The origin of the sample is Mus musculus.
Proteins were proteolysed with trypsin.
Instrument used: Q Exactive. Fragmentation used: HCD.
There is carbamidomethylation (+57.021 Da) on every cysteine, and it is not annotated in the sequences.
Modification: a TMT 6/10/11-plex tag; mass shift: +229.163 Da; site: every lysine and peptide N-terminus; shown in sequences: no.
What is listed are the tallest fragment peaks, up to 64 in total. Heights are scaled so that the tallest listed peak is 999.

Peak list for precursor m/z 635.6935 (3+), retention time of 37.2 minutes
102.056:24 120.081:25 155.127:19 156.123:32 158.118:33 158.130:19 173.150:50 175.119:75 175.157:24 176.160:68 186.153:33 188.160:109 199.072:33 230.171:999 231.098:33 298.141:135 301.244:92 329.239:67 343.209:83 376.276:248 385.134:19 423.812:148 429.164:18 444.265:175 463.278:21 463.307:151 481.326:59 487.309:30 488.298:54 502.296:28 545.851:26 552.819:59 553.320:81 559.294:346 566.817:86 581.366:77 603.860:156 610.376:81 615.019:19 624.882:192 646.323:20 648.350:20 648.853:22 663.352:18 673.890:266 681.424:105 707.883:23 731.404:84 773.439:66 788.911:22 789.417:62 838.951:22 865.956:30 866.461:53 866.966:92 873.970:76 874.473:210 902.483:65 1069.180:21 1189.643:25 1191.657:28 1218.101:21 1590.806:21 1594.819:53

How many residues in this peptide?
10 residues in total.

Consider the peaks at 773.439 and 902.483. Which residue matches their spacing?
Observed 129.044, residue mass 129.043, matched to glutamate (E).

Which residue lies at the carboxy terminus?
Lysine (K).

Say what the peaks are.
y_1 +K at 376.276, y_2 +S at 463.307, y_3 +F at 610.376, y_4 +Y at 773.439, y_5 +E at 902.483, y_7++ +SK at 673.890, y_8++ +D at 731.404, y_9++ +D at 788.911, b_1 +V at 329.239, b_2 +D at 444.265, b_3 +D at 559.294, b_4 +S at 646.323, b_5++ +K at 502.296, b_6++ +E at 566.817, b_7++ +Y at 648.350, a_1 at 301.244, imm(E) at 102.056, imm(F) at 120.081, tag ion at 230.171, b_7++ M+1 at 648.853

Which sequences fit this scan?
VDDSKEYFSK (0.99)

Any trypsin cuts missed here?
1, namely after K5.